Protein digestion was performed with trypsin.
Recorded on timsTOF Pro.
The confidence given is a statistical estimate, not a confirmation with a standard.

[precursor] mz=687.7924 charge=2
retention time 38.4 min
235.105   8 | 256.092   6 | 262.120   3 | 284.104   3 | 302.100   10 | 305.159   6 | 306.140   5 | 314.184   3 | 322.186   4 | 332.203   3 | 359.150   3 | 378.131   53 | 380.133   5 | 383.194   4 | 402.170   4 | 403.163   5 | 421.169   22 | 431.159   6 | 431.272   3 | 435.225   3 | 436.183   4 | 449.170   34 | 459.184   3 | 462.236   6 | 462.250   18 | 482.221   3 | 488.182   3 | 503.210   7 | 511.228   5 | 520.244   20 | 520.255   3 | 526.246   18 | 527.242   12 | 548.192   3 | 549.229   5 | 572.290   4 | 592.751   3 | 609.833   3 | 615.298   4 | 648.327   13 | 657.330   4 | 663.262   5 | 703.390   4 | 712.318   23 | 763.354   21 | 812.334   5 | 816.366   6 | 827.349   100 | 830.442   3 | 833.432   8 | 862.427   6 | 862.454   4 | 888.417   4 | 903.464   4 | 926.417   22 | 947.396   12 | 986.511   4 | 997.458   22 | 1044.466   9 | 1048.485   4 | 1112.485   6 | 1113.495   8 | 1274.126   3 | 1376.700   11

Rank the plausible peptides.
- FDDAVDWGM[Oxidation]FR (confidence 99%)

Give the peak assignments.
m/z 235.105: a2
m/z 302.100: DDA internal
m/z 305.159: y2-NH3
m/z 322.186: y2
m/z 378.131: b3
m/z 421.169: a4
m/z 431.159: b4-H2O
m/z 449.170: b4
m/z 526.246: y4
m/z 648.327: y5-CH4SO
m/z 663.262: b6
m/z 712.318: y5
m/z 763.354: y6-CH4SO
m/z 827.349: y6
m/z 862.427: y7-CH4SO
m/z 926.417: y7
m/z 997.458: y8
m/z 1048.485: y9-CH4SO
m/z 1112.485: y9
m/z 1113.495: y9 isotope